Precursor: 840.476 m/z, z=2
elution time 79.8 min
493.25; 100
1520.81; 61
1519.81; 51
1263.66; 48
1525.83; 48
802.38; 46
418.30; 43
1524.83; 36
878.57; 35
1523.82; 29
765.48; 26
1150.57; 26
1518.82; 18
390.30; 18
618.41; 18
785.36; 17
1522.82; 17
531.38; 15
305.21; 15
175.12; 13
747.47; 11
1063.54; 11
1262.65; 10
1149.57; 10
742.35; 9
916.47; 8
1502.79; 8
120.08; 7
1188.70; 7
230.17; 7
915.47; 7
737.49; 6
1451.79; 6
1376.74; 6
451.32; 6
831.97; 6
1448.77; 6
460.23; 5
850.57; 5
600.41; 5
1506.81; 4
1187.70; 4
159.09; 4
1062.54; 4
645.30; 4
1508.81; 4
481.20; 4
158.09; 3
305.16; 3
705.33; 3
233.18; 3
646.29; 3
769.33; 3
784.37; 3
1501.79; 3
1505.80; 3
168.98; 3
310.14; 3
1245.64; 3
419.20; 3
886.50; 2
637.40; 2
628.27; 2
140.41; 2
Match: [TMTpro]-ILSFIPPDGNFR
Assignment confidence: 99%
Also possible: nothing close
Mods: a TMTpro tag on the N-terminus
Molecular formula: C73[13C]7H123N17[15N]2O20
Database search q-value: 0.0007
Source protein: AP-3 complex subunit mu-2 (Ap3m2, Q8R2R9)
Residues: 247-258
Order not fixed by the main ion series: P7-D8, G9-F11
Peak identities: 120.08 (immonium F); 158.09 (y_1-NH3+); 175.12 (y_1+); 305.16 (y_2-NH3+); 305.21 (tag ion); 310.14 (int(PPD)); 390.30 (a_1+); 418.30 (b_1+); 419.20 (y_3-NH3+); 481.20 (int(PPDGN)); 493.25 (y_4+); 531.38 (b_2+); 600.41 (b_3-H2O+); 618.41 (b_3+); 628.27 (int(PPDGNF)); 705.33 (y_6+); 737.49 (a_4+); 747.47 (b_4-H2O+); 765.48 (b_4+); 784.37 (y_7-H2O+); 785.36 (y_7-NH3+); 802.38 (y_7+); 831.97 (precursor-NH3++); 850.57 (a_5+); 878.57 (b_5+); 915.47 (y_8+); 1062.54 (y_9+); 1149.57 (y_10+); 1187.70 (b_8+); 1262.65 (y_11+)

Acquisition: Species: Mus musculus. The digestion used trypsin. The fragmentation method was HCD.